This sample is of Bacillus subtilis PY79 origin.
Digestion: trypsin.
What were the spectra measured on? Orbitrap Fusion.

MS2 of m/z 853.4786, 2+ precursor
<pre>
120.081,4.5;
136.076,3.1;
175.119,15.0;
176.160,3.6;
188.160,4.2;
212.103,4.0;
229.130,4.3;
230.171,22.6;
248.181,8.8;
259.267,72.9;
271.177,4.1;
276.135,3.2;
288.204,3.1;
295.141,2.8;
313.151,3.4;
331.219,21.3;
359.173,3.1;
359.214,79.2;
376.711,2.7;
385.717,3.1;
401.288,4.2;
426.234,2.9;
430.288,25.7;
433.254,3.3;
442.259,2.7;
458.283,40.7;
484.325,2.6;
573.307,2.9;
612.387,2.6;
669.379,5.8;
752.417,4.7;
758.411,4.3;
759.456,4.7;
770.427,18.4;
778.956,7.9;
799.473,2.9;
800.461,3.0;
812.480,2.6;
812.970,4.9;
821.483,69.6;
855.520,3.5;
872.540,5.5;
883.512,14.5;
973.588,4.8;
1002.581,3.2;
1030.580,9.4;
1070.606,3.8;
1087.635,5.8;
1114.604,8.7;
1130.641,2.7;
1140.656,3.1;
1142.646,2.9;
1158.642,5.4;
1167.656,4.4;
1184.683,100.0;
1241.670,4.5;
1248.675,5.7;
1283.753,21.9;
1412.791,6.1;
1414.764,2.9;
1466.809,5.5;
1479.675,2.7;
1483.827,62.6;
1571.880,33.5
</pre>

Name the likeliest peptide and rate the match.
(+229.16)-EVPNTLFQM(+15.99)LLR
Probability correct: 0.99

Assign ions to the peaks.
120.081 -> F immonium | 175.119 -> y1 | 230.171 -> cleaved tag | 271.177 -> y2-NH3 | 288.204 -> y2 | 295.141 -> int(PNT-H2O) | 313.151 -> int(PNT) | 331.219 -> a1 | 359.214 -> b1 | 401.288 -> y3 | 426.234 -> int(PNTL) | 430.288 -> a2 | 458.283 -> b2 | 484.325 -> y4-CH4SO | 573.307 -> int(PNTLF) | 612.387 -> y5-CH4SO | 669.379 -> b4 | 752.417 -> b5-H2O | 759.456 -> y6-CH4SO | 770.427 -> b5 | 821.483 -> precursor-CH4SO^2 | 855.520 -> a6 | 872.540 -> y7-CH4SO | 883.512 -> b6 | 973.588 -> y8-CH4SO | 1002.581 -> a7 | 1030.580 -> b7 | 1087.635 -> y9-CH4SO | 1130.641 -> a8 | 1158.642 -> b8 | 1184.683 -> y10-CH4SO | 1241.670 -> b9-CH4SO | 1248.675 -> y10 | 1283.753 -> y11-CH4SO